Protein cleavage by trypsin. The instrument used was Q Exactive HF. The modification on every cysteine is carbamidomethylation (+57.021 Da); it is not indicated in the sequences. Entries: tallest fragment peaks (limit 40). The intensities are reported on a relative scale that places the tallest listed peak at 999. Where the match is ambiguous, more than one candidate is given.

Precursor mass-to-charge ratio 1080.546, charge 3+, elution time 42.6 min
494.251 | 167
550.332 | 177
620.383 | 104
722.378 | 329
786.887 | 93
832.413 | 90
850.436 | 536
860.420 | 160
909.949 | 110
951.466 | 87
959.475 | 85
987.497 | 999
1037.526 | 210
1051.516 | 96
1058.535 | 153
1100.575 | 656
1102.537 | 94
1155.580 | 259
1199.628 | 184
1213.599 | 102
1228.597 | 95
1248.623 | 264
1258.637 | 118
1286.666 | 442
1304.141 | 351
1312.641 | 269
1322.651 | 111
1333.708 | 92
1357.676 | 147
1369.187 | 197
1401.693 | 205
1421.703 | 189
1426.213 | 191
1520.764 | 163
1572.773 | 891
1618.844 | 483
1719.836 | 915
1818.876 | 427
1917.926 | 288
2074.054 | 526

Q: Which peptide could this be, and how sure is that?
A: GM[Oxidation]ALNLQADHVGVVVFGNDSVIHQGDLVYR
Chance of being right: 0.99

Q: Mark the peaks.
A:
  494.251 y8++
  550.332 y4
  722.378 y6
  786.887 y14++
  832.413 y7-H2O
  850.436 y7
  860.420 y15++
  909.949 y16++
  959.475 y17++
  987.497 y8
  1037.526 y19++
  1100.575 y9
  1155.580 y21++
  1199.628 y10
  1248.623 y23++
  1258.637 b13-CH4SO
  1286.666 y11
  1304.141 y24-NH3++
  1312.641 y24++
  1322.651 b13
  1369.187 y25++
  1401.693 y12
  1421.703 b14
  1426.213 y26++
  1520.764 b15
  1572.773 y14
  1719.836 y15
  1818.876 y16
  2074.054 y19

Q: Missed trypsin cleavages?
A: No site was missed.